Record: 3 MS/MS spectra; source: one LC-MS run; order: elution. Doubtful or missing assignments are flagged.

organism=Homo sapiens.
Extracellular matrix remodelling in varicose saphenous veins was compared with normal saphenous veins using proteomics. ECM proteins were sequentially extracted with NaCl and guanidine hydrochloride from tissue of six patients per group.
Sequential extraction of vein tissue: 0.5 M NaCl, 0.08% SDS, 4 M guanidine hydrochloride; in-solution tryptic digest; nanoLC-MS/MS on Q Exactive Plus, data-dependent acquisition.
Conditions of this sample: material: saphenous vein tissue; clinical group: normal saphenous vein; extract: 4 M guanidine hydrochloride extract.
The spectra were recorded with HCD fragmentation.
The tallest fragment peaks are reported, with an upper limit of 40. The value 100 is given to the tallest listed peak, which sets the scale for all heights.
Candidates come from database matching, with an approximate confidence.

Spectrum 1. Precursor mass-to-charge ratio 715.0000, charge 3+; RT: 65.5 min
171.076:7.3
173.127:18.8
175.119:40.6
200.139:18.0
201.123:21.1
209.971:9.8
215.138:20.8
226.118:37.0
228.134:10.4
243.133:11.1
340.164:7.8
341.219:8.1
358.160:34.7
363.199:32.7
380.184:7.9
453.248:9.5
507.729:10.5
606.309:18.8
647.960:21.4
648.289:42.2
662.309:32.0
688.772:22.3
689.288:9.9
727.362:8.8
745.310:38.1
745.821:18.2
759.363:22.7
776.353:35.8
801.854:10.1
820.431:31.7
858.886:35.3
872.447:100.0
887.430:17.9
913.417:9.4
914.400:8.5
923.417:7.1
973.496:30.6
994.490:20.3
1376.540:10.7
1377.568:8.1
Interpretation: LSPQNLLSC(+57.02)DTHQQQGC(+57.02)R picked at isotope +1
Certainty: 0.90
Molecular formula: C85H140N30O31S2; Theoretical neutral mass: 2140.9742 Da; Protein's organism: Homo sapiens; Measured neutral mass: 2141.978 Da (M+1 peak)
Labelled peaks: 173.127 is a2+, 175.119 is y1+, 201.123 is b2+, 341.219 is internal-NLL, 453.248 is internal-PQNL, 507.729 is y8++, 647.960 is y16+++, 648.289 is y5+, 688.772 is y11++, 745.310 is y12++, 776.353 is y6+, 801.854 is y13++, 858.886 is y14++, 913.417 is y7+, 914.400 is y15-NH3++, 1376.540 is y11+

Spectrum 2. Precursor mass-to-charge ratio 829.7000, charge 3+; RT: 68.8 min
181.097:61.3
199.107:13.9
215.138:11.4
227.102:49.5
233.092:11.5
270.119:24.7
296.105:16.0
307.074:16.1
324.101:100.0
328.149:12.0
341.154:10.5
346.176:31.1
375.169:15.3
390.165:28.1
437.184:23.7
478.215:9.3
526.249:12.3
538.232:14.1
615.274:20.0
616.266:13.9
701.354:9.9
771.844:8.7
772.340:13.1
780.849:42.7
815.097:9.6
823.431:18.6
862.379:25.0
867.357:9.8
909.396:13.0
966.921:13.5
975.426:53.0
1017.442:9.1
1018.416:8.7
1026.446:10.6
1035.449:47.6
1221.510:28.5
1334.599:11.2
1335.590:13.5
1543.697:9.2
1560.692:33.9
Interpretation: YC(+57.02)LTPEYPELGEPAHN(+0.98)HHAHN
Certainty: 0.99
Molecular formula: C109H151N31O35S; Theoretical neutral mass: 2486.0710 Da; Protein's organism: Homo sapiens; Measured neutral mass: 2486.078 Da
Labelled peaks: 181.097 is internal-TP-H2O, 199.107 is internal-TP, 215.138 is internal-LT, 227.102 is internal-PE, 270.119 is y2+, 296.105 is a2+, 324.101 is b2+, 328.149 is internal-TPE, 341.154 is y3+, 375.169 is internal-C(+57.02)LT, 390.165 is internal-PEY, 437.184 is b3+, 478.215 is y4+, 526.249 is internal-PELGE, 538.232 is b4+, 615.274 is y5+, 771.844 is y14-H2O++, 772.340 is y14-NH3++, 780.849 is y14++, 862.379 is y15++, 867.357 is y7+, 966.921 is y17-NH3++, 975.426 is y17++, 1017.442 is y18-NH3++, 1018.416 is y9-NH3+, 1035.449 is y9+, 1221.510 is y11+, 1334.599 is y12+, 1560.692 is y14+

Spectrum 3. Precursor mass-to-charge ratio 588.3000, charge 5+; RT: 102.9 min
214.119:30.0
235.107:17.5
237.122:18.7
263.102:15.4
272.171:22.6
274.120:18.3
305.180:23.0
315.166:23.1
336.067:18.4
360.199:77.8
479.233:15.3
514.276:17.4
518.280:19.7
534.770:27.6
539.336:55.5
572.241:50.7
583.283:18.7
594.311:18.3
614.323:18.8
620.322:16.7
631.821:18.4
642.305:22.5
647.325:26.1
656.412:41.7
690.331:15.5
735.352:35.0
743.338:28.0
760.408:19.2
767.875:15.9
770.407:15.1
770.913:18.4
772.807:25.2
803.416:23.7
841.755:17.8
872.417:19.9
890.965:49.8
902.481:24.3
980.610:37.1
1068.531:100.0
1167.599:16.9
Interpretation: SLNVTYGGHQ(+0.98)VPGSPFKVPVHDVTDASK
Certainty: 0.60
Other possibilities: SLNVTYGGHQVPGSPFKVPVHDVTDASK picked at isotope +1 0.20; SLN(+0.98)VTYGGHQVPGSPFKVPVHDVTDASK 0.05
Protein's organism: Homo sapiens; Measured neutral mass: 2936.464 Da
Labelled peaks under the best match: 305.180 is y3+, 315.166 is b3+, 534.770 is y10++, 594.311 is y17+++, 620.322 is y6+, 735.352 is y7+, 770.407 is y14++, 770.913 is y14++ iso1, 872.417 is y8+, 890.965 is y17++, 1068.531 is y10+, 1167.599 is y11+